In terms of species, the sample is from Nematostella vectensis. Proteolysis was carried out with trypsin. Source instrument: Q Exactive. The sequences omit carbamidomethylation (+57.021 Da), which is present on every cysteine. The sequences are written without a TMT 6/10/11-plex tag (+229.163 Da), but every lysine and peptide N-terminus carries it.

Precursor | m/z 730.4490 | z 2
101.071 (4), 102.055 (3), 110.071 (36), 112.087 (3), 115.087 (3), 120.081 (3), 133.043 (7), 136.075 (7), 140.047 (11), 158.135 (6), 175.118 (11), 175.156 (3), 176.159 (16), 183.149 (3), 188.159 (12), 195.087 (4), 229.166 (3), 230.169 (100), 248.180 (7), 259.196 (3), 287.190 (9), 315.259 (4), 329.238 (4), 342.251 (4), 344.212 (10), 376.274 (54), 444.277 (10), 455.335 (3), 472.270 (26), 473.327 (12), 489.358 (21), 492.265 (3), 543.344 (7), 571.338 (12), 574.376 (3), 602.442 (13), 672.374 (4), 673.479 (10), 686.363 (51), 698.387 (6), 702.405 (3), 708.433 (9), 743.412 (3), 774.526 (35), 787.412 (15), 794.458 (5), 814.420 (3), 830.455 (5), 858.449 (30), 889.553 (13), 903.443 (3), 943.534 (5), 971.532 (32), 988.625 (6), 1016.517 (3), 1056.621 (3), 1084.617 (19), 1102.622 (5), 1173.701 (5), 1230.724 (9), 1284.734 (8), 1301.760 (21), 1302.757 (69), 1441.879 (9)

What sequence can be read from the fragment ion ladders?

For the precursor at m/z 730.4490 in charge state 2+, the neutral mass is 1458.883 Da.

y series, read from the C-terminus, starting from water plus a proton (19.018):
y1 376.274: +357.256 = K(+229.16)
y2 489.358: +113.084 = L/I
y3 602.442: +113.084 = L/I
y4 673.479: +71.037 = A
y5 774.526: +101.047 = T
y6 889.553: +115.027 = D
y7 988.625: +99.072 = V
y9 1173.701: +185.076 = a gap, perhaps A + N, or G + Q
From the end of the y ladder to the whole peptide (MH+): 286.19 = G with the terminal +229.16

b ions in order from the N-terminus, measured from a proton (1.007):
b1 287.190: +286.183 = G with the terminal +229.16
b2 344.212: +57.022 = G
b3 472.270: +128.058 = Q
b4 571.338: +99.068 = V
b5 686.363: +115.025 = D
b6 787.412: +101.049 = T
b7 858.449: +71.037 = A
b8 971.532: +113.083 = L/I
b9 1084.617: +113.085 = L/I
Beyond the last b ion, up to the whole peptide (MH+, less water): 357.26 = K(+229.16)

Calculated mass 1458.881 Da; matched peptide GGQVDTALLK. The masses do not tell L from I, so that choice is not read from the ladders.

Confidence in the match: almost certain
Peak identities: 230.169 cleaved tag; 376.274 y1+; 686.363 b5+; 774.526 y5+; 971.532 b8+; 858.449 b7+; 472.270 b3+; 489.358 y2+; 1084.617 b9+; 787.412 b6+; 889.553 y6+; 602.442 y3+; 571.338 b4+; 673.479 y4+; 444.277 a3+; 344.212 b2+; 287.190 b1+; 543.344 a4+; 988.625 y7+; 943.534 a8+; 830.455 a7+; 1173.701 y9+; 101.071 immonium Q; 259.196 a1+; 1056.621 a9+